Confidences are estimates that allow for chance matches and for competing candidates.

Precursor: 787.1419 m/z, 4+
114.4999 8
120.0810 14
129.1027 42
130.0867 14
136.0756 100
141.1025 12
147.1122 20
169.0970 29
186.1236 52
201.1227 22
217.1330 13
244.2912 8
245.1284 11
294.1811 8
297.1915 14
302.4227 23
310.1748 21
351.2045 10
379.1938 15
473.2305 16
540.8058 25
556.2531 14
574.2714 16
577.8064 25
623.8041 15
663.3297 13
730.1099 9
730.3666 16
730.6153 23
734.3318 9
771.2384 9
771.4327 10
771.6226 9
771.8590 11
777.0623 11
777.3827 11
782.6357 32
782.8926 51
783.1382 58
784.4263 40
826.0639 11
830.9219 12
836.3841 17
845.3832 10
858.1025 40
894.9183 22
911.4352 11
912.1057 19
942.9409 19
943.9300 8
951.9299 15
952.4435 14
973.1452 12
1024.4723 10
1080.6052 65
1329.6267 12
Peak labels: 120.0810 imm. F, 129.1027 y1-H2O, 130.0867 y1-NH3, 136.0756 imm. Y, 141.1025 internal PA-CO, 147.1122 y1, 169.0970 internal PA, 201.1227 a2, 217.1330 internal PF-CO, 245.1284 internal PF, 297.1915 internal PAK, 310.1748 y2, 540.8058 y9++, 730.1099 y24++++, 730.3666 y24++++ iso1, 730.6153 y24++++ iso2, 734.3318 b12-H2O++, 782.6357 prec-H2O++++, 782.8926 prec-H2O++++ iso1, 783.1382 prec-H2O++++ iso2, 784.4263 y6, 836.3841 b14-H2O++, 845.3832 b14++, 894.9183 b15++, 942.9409 b16-H2O++, 973.1452 y24+++, 1024.4723 b17-H2O++, 1080.6052 y9
Call: EVK[Carboxymethyl]C[Carbamidomethyl]PFPSRPDNGFVNYPAKPTLYYK
Conf.: very weak
Also possible: none in contention

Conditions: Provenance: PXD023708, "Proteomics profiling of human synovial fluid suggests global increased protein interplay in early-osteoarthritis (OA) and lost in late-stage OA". Sample species: Homo sapiens. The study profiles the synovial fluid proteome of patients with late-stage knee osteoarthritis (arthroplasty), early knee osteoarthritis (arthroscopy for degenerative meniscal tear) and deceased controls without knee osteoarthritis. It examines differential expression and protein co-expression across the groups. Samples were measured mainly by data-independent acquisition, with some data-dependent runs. Sample conditions: material: synovial fluid; clinical group: knee osteoarthritis. Protease: trypsin. Precursors were fragmented using HCD; instrument: Q Exactive HF-X.